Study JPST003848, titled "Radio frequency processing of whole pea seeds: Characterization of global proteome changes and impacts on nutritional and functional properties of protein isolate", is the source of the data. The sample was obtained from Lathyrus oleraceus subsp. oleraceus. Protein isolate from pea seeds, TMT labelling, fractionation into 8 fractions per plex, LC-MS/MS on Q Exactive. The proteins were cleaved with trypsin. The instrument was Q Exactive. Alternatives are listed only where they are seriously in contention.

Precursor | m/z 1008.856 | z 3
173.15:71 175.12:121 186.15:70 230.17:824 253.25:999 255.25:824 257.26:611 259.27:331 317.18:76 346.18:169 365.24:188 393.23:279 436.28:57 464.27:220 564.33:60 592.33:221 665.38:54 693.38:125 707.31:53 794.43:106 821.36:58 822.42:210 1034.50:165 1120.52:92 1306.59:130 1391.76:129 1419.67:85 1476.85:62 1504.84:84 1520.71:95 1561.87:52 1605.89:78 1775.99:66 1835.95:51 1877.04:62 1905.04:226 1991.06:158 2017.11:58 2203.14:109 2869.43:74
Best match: [TMT6plex]-YAQTEPDK[TMT6plex]LTLGEIWNMTEGNR, probability 99%
Elemental formula: C127[13C]8H212N32[15N]2O42S | Theoretical neutral mass: 3023.5428 Da | Explained intensity: 57% | Protein: Peroxygenase (KIW84_063752, A0A9D4W9R0) | Protein positions: 160-181 | Species: Pisum sativum | Observed mass: 3023.546 Da
Fragment matches:
175.12 y1
230.17 tag ion
346.18 y3
365.24 a1
393.23 b1
436.28 a2
464.27 b2
564.33 a3
592.33 b3
665.38 a4
693.38 b4
707.31 y6
794.43 a5
821.36 y7
822.42 b5
1034.50 b7
1120.52 y9
1306.59 y11
1391.76 b8
1419.67 y12
1476.85 a9
1504.84 b9
1520.71 y13
1605.89 b10
1775.99 b12
1877.04 a13
1905.04 b13
1991.06 y15
2203.14 y17